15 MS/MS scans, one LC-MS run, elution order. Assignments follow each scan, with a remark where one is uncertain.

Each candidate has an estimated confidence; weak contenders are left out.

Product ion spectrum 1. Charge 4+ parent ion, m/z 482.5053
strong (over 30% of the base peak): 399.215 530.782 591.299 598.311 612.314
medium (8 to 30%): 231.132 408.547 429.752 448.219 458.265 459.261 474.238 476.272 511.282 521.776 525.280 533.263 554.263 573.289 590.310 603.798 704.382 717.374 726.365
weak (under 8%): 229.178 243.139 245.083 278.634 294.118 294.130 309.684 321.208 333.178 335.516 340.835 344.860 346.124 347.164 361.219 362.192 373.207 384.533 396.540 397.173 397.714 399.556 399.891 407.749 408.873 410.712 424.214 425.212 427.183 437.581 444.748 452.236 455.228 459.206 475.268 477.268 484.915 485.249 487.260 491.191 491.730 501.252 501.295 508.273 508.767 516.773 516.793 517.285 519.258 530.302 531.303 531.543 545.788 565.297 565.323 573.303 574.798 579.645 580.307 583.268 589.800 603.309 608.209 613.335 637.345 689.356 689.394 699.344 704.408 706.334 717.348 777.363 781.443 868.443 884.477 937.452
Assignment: SSHLEKHQLYIDETVK, probability 90%
Ions assigned:
591.30  y5
612.31  b10²⁺
530.78  b9²⁺
704.38  y6
573.29  y5-H2O
476.27  y4
603.80  b10-NH3²⁺
474.24  b8²⁺
458.27  y4-H2O
408.55  b10³⁺
726.37  b12²⁺
554.26  b5
521.78  b9-H2O²⁺
459.21  int. IDET
346.12  int. DET
425.21  b4
545.79  y9-H2O²⁺
294.12  b3-H2O
603.31  b10-H2O²⁺

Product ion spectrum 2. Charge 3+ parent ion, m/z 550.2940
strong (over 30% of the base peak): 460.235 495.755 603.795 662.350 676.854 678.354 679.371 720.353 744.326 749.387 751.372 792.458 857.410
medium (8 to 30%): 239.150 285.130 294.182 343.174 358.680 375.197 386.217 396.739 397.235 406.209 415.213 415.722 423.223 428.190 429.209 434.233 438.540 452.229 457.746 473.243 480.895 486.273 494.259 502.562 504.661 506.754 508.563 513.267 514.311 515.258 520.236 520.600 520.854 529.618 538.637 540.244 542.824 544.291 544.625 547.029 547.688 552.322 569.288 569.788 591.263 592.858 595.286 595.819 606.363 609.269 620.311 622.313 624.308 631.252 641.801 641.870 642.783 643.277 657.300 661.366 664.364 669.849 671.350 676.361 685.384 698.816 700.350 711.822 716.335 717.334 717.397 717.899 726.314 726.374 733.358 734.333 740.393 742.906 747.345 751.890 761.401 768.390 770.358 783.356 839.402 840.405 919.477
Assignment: LGHYD(+57.02)TLIQKEFK, probability 35% or LGH(+57.02)YDTLIQKEFK, probability 30% or (+57.02)-LGHYDTLIQKEFK, probability 5%
The doubt is over which residue is modified.
Ions assigned for the leading candidate:
679.37  y5
678.35  b11²⁺
857.41  b7
662.35  y5-NH3
792.46  y6
744.33  b6
544.63  p-NH3³⁺
643.28  b5
544.29  p-H2O³⁺
751.89  b12²⁺
768.39  y12²⁺
294.18  y2
423.22  y3
839.40  b7-H2O
716.34  a6
726.31  b6-H2O
669.85  b11-NH3²⁺
661.37  y5-H2O
396.74  y6²⁺
671.35  y10²⁺
429.21  b7²⁺

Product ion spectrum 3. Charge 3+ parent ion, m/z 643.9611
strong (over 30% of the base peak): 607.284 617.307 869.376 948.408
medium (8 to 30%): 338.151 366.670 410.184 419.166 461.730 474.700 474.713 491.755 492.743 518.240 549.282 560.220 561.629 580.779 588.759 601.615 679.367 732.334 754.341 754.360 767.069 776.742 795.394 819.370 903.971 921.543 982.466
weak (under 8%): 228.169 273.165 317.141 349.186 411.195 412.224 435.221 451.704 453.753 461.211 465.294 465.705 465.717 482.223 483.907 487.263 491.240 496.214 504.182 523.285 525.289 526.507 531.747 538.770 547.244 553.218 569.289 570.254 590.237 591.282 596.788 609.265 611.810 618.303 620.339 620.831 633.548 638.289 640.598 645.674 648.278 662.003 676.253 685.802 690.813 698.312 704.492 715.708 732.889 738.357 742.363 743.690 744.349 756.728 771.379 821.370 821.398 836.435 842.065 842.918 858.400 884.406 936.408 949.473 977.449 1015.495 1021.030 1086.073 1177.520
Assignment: DRM(+15.99)VVDSELDFGNSW(+15.99)K, probability 75%
Ions assigned:
869.38  y7
607.28  y5
617.31  b5
948.41  b8
732.33  b6
754.36  y6
588.76  b10²⁺
518.24  b4
474.71  b8²⁺
982.47  y8
819.37  b7
410.18  b7²⁺
366.67  b6²⁺
419.17  b3
349.19  y2
648.28  y11-H2O²⁺
465.71  b8-H2O²⁺
638.29  p-NH3³⁺
884.41  b8-CH4SO
690.81  b12²⁺
821.37  y14-NH3²⁺
698.31  y12-NH3²⁺
547.24  y9-H2O²⁺

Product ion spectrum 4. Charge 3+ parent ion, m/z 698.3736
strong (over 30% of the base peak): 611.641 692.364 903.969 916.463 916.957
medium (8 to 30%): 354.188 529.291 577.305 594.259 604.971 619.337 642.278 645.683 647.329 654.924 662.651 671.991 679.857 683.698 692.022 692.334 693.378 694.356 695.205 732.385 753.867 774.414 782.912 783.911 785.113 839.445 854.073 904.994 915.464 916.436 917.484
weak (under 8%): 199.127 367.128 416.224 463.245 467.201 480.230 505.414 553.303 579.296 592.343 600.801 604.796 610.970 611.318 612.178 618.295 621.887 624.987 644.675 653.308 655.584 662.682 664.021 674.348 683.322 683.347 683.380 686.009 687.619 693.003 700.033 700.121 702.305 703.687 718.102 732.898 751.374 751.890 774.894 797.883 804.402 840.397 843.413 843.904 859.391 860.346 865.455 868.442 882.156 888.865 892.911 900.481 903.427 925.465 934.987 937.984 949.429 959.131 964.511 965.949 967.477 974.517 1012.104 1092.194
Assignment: TK(+57.02)ELTPEVRENFINFAK, probability 20% or (+57.02)-TKELTPEVRENFINFAK, probability 15%
The doubt is over which residue is modified.
Ions assigned for the leading candidate:
903.97  y15²⁺
692.36  p-H2O³⁺
839.45  y14²⁺
619.34  y10²⁺
732.39  y12²⁺
782.91  y13²⁺
529.29  b4
592.34  y5
751.37  b12²⁺

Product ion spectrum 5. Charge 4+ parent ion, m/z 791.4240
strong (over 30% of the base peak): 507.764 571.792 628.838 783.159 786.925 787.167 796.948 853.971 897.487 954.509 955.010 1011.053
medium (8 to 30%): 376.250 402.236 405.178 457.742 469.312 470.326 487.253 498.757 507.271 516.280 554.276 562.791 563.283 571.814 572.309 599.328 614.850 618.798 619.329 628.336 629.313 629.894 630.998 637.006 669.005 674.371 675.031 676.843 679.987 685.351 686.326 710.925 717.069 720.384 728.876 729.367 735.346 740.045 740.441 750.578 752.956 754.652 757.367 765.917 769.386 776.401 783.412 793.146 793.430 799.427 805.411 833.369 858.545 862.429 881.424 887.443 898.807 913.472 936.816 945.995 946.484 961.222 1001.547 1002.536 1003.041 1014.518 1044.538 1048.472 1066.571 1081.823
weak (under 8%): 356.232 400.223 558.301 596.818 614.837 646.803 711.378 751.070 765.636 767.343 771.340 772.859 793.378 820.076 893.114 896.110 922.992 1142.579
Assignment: KQVLSNENTQLNSNN(+0.98)GYLSTVTIKIPASK, probability 70%
Ions assigned:
955.01  y18²⁺ 13C
787.17  p-NH3⁴⁺
897.49  y17²⁺
954.51  y18²⁺
786.93  p-H2O⁴⁺
507.76  b9²⁺
571.79  b10²⁺
1011.05  y19²⁺
628.84  b11²⁺ 13C
853.97  y16²⁺
796.95  y15²⁺
728.88  b13²⁺
628.34  b11²⁺
676.84  b12-NH3²⁺
469.31  b4
498.76  b9-H2O²⁺
674.37  y19³⁺
562.79  b10-H2O²⁺
913.47  b8
685.35  b12²⁺
1014.52  b9
619.33  b11-H2O²⁺
1003.04  y19-NH3²⁺ 13C
402.24  y4
717.07  y20³⁺
799.43  b7
946.00  y18-NH3²⁺
563.28  b10-NH3²⁺
1002.54  y19-NH3²⁺
1066.57  y20-NH3²⁺
898.81  y25³⁺
710.93  y13²⁺
1142.58  b10
356.23  b3
400.22  b7²⁺

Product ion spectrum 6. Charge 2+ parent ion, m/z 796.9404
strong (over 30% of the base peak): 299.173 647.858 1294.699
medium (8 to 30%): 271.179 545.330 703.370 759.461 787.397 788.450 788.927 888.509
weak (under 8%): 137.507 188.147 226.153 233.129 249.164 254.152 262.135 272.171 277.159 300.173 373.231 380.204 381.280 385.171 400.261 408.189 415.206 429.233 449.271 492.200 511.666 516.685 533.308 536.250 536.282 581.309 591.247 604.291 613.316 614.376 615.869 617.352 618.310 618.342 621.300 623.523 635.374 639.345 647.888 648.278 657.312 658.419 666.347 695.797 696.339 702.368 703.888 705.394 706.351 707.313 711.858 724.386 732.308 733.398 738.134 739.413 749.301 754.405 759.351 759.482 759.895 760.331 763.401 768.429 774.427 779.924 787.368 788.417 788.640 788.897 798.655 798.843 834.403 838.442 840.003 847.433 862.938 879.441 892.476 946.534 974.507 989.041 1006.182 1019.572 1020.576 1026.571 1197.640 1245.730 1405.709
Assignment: (+57.02)-LQPYFQTLPVTTK, probability 35%
Ions assigned:
647.86  y11²⁺
1294.70  y11
299.17  b2
545.33  y5
271.18  a2
703.37  y12-NH3²⁺
759.46  y7
658.42  y6
639.35  y11-NH3²⁺
1197.64  y10
706.35  b5
834.40  b6
536.25  int. QPYF
1405.71  y12-NH3
408.19  int. PYF
788.42  p-NH3²⁺

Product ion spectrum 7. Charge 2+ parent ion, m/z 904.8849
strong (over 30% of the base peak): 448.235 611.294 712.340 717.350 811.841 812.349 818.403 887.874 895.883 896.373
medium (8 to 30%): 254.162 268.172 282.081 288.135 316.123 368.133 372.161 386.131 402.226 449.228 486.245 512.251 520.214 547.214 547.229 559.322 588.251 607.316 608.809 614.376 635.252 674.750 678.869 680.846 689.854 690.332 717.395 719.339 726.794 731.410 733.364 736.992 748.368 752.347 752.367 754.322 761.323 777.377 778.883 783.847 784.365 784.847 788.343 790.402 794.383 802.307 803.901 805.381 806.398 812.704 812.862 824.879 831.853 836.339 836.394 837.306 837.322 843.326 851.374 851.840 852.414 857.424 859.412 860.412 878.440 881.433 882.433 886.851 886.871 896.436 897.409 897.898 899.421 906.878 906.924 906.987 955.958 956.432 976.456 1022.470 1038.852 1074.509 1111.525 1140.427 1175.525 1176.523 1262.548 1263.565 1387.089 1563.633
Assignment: none found

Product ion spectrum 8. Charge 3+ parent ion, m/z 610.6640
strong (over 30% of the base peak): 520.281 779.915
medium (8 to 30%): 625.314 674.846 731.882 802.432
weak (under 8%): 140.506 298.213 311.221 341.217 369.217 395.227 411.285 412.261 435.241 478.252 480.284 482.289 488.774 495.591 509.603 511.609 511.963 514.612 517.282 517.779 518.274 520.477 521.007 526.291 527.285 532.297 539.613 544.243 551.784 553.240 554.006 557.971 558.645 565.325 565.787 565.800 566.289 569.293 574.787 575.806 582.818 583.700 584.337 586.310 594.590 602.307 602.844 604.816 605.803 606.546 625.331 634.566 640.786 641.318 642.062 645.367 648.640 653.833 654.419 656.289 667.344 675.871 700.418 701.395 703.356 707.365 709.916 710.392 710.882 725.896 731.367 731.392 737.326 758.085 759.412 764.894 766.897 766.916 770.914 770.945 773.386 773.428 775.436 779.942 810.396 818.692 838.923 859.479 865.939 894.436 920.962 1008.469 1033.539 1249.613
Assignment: TGIPIVTS(+27.99)PYQIHFTK, probability 85% or TGIPIVT(+27.99)SPYQIHFTK, probability 5%
The doubt is over which residue is modified.
Ions assigned for the leading candidate:
779.92  y13²⁺
520.28  y13³⁺
674.85  y11²⁺
625.31  y10²⁺
731.39  y12²⁺
770.91  y13-H2O²⁺
395.23  y3
566.29  y9-H2O²⁺ 13C
565.79  y9-H2O²⁺
517.28  y8²⁺
645.37  y5
532.30  y4
1033.54  y8
773.43  y6
557.97  y14³⁺
482.29  b5
341.22  a4
574.79  y9²⁺
369.22  b4
1249.61  y10

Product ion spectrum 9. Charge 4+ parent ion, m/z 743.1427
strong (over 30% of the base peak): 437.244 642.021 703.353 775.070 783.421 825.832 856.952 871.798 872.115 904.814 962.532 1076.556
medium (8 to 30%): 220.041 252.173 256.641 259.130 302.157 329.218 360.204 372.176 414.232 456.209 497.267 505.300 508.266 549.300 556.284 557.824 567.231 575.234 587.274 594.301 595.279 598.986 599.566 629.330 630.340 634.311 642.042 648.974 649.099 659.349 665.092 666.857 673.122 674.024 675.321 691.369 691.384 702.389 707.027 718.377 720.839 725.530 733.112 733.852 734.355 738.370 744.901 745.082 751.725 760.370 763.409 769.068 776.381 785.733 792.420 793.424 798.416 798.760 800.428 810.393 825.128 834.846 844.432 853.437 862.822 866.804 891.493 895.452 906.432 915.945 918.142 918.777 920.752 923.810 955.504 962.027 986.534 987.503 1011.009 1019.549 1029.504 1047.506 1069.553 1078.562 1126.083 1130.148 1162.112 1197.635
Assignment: none found

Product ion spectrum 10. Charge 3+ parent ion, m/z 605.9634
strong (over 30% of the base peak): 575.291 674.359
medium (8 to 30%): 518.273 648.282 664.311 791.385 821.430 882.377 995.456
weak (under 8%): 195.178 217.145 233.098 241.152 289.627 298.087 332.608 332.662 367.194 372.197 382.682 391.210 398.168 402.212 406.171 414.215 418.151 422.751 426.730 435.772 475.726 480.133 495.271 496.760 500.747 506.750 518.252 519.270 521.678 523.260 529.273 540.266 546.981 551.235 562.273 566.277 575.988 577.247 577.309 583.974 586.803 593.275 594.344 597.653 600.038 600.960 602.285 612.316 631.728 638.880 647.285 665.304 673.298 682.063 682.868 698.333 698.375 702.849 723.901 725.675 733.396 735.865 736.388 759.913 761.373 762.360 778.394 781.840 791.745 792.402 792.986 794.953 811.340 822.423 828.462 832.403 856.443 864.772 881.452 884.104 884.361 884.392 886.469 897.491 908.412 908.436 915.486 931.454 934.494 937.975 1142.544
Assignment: unassigned

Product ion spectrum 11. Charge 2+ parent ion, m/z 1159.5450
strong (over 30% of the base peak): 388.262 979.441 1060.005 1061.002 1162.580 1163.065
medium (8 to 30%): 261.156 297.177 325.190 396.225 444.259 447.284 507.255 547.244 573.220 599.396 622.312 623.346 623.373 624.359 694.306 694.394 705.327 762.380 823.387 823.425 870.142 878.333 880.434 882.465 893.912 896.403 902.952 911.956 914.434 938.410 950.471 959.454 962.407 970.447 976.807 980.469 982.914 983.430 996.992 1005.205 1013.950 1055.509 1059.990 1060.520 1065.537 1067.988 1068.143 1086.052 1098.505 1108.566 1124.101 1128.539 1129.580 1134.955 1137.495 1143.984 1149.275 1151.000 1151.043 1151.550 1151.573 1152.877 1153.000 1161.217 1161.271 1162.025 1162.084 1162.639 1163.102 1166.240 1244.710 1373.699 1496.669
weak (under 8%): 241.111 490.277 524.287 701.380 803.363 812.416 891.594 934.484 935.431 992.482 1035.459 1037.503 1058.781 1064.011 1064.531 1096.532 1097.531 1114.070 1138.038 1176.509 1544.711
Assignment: AQPVQVAEGSEPDSFW(+15.99)EALGGK, probability 30%
Ions assigned:
1060.01  y20²⁺
623.35  b6
694.39  b7
507.26  b5-NH3
950.47  b10-NH3
396.23  b4
261.16  y3
823.43  b8
1151.04  p-NH3²⁺
992.48  y9-H2O
1097.53  b11 13C
524.29  b5
1096.53  b11

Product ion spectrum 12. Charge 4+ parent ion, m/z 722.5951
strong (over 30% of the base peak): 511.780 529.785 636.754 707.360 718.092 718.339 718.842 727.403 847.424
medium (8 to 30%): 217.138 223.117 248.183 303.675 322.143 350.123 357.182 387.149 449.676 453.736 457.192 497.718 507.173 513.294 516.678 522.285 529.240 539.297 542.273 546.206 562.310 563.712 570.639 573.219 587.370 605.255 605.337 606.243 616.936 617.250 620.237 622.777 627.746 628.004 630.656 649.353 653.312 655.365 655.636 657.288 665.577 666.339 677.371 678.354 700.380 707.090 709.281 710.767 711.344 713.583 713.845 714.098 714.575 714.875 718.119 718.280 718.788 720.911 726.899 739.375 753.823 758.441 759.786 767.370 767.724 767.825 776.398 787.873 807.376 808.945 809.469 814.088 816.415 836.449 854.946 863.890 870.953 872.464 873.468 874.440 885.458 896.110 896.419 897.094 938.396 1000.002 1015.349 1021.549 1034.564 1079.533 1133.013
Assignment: W(+15.99)M(+15.99)GADHADDLQYVFGKPFATPLGYR, probability 30%
Ions assigned:
718.09  p-H2O⁴⁺
718.34  p-NH3⁴⁺
636.75  b11²⁺
605.34  y5
627.75  b11-H2O²⁺
709.28  b12-H2O²⁺
563.71  b10-H2O²⁺
1021.55  y9
767.83  b13²⁺
539.30  y14³⁺
677.37  y12²⁺
350.12  b2
1133.01  b20-H2O²⁺
726.90  y13²⁺
872.46  y15²⁺
507.17  b9-H2O²⁺
718.28  b12²⁺
1079.53  y19²⁺

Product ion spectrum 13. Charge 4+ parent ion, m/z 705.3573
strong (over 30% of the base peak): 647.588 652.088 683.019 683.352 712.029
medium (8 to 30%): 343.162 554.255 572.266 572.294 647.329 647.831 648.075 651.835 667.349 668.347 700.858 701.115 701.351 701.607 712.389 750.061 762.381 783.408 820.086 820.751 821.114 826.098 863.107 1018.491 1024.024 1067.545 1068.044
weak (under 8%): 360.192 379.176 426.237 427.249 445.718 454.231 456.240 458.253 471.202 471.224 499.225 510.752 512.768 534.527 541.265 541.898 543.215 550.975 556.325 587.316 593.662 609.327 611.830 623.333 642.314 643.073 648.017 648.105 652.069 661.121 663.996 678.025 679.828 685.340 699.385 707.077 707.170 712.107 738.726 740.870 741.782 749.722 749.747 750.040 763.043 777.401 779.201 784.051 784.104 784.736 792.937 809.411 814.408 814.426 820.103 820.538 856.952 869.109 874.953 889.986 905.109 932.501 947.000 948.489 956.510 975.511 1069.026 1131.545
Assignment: DVQQTLSPGDELYKIIQQW(+3.99)PHYR, probability 90%
Ions assigned:
683.35  y16³⁺ 13C
683.02  y16³⁺
652.09  y21⁴⁺ 13C
712.03  y17³⁺
1024.02  y16²⁺
651.84  y21⁴⁺
783.41  y19³⁺
343.16  b3
572.27  b5
700.86  p-H2O⁴⁺
701.12  p-NH3⁴⁺
826.10  y20³⁺
572.29  y4
554.26  b5-H2O
1068.04  y17²⁺ 13C
750.06  y18³⁺ 13C
667.35  b6-H2O
1067.55  y17²⁺
762.38  y5
1018.49  y7
975.51  y15²⁺
749.72  y18³⁺
445.72  y6²⁺
947.00  y14²⁺
685.34  b6
471.22  b4
458.25  y10³⁺

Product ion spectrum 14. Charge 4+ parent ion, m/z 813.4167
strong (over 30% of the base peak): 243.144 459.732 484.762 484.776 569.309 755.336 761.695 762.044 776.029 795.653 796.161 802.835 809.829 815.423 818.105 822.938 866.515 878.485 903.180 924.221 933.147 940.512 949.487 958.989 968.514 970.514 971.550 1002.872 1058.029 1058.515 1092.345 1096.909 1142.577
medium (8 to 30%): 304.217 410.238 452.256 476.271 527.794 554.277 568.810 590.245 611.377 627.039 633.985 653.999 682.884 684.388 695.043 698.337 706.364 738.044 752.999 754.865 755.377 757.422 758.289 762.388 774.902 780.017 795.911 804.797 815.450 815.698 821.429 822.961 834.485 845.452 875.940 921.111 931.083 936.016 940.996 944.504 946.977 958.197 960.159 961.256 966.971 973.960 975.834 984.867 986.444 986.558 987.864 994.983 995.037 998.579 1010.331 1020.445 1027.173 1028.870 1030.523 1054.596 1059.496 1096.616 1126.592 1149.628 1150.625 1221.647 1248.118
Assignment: no reliable match

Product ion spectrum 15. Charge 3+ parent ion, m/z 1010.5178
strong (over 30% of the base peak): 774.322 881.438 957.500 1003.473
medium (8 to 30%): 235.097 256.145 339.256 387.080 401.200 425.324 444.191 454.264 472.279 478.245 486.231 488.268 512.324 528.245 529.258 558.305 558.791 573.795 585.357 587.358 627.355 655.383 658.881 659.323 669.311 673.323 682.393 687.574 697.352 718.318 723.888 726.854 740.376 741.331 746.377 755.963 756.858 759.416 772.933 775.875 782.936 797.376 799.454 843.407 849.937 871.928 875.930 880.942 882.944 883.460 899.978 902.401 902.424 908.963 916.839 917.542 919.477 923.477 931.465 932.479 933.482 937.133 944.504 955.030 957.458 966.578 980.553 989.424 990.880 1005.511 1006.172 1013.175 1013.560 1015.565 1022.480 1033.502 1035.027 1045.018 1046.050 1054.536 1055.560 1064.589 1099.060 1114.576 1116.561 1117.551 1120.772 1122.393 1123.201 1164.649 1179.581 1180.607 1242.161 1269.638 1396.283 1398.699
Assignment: ALSLSLSYSFVTPLTSM(+15.99)VITKPEGQEQS, probability 85%
Ions assigned:
774.32  y7
1003.47  y9
881.44  y16²⁺ 13C
902.42  y8
1054.54  y19²⁺
880.94  y16²⁺
1179.58  y21²⁺
1116.56  y10
673.32  y12-NH3²⁺
775.88  y14²⁺
454.26  b5-H2O
871.93  y16-H2O²⁺
931.47  y17²⁺
472.28  b5
585.36  b6

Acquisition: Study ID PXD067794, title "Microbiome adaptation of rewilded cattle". organism=Bos taurus. Sample conditions: material: feces; setting: rewilded free-ranging herd, forest and coastal foraging; extract: microbial cell protein, in-gel tryptic digest. Proteins were digested with trypsin. Measurements were performed with timsTOF Pro as the instrument.